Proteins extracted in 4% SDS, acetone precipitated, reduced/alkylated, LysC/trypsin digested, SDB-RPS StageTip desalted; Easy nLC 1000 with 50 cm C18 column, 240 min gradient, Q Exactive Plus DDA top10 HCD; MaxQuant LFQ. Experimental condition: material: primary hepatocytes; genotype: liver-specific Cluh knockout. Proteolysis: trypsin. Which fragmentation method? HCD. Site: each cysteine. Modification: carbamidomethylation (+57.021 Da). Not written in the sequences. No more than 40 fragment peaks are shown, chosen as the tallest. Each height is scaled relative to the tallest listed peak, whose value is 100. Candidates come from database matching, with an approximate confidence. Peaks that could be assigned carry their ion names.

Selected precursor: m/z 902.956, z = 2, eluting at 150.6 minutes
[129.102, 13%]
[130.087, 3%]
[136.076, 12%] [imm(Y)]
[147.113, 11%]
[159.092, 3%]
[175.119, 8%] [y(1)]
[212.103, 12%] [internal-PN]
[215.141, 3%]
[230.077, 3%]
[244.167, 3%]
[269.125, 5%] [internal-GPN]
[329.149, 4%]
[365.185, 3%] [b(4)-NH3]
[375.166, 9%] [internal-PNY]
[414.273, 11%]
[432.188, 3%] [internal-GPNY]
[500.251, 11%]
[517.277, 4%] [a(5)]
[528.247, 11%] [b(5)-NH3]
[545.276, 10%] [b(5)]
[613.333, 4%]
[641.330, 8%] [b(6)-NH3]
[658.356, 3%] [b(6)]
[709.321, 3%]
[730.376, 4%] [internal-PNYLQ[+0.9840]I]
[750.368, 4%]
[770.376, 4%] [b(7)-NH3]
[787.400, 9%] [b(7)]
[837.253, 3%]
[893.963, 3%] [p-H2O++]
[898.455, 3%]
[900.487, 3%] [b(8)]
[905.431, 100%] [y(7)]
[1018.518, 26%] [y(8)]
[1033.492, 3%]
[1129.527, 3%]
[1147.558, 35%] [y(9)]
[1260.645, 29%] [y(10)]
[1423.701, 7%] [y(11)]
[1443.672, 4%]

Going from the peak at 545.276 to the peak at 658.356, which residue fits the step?
Measured gap 113.080 versus residue mass 113.084: a match to leucine or isoleucine (L/I).

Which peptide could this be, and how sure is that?
LGPNYLQ[+0.9840]IPVNCPYR
Confidence in the match: 0.99
Other candidates: n/a

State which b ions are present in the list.
b5, b6, b7 and b8.

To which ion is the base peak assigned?
m/z: 905.431 | Ion: y(7) | Description: the last 7 residues (PVNCPYR), charge 1+

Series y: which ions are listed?
y1, y7, y8, y9, y10 and y11.

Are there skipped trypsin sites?
No site was missed.